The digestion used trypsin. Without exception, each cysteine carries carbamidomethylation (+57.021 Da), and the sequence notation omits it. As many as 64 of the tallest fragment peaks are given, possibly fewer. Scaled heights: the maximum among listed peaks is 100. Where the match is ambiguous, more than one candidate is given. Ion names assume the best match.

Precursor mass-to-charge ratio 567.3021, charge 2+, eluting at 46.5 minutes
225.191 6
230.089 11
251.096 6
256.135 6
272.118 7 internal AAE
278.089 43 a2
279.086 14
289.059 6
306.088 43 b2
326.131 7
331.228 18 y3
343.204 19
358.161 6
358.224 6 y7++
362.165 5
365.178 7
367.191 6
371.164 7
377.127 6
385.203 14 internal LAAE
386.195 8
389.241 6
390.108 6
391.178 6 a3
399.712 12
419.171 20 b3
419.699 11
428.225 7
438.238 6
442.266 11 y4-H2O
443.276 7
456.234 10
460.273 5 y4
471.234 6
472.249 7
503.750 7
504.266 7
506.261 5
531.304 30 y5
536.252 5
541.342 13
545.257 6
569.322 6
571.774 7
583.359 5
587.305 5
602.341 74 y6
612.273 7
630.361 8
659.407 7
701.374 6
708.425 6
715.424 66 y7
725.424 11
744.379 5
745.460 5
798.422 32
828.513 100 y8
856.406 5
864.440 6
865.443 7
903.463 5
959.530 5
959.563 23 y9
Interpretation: [+43.0058]-MMLLAAELAK, 0.45; alternatively [+43.0058]-MMILAAELAK, 0.45
Measured neutral mass: 1132.590 Da